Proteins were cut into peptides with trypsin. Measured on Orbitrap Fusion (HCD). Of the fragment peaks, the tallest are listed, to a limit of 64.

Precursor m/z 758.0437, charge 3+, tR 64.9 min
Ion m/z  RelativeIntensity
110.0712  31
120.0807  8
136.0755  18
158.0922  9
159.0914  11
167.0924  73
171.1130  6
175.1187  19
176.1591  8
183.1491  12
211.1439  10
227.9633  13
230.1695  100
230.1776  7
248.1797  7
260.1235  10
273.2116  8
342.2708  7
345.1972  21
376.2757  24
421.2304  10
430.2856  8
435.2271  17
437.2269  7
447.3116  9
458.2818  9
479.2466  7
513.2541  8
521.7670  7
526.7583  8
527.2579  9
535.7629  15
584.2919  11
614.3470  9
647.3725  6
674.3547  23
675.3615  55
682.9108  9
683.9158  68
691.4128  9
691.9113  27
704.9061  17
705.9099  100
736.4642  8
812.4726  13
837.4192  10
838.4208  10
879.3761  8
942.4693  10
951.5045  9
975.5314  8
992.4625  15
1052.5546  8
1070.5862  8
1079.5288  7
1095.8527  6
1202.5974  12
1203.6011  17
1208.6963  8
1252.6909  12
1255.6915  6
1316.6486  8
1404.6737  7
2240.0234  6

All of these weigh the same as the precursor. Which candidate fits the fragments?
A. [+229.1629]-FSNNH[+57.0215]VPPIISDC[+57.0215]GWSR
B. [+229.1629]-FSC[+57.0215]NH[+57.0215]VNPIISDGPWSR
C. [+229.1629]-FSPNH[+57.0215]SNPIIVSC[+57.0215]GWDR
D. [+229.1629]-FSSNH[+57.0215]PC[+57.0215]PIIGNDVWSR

Best fit: C

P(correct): 0.90
Assignments: intact tag 230.1695, b4 675.3615, imm H 110.0712, y1 175.1187, y10 M+1 1203.6011, b5++ 435.2271, b7++ 535.7629, y8 992.4625, y10 1202.5974, b8++ 584.2919, imm W 159.0914, y1-NH3 158.0922, b7-H2O++ M+1 527.2579, b7-H2O++ 526.7583, imm F 120.0807, y7 879.3761, y11 1316.6486, a4 647.3725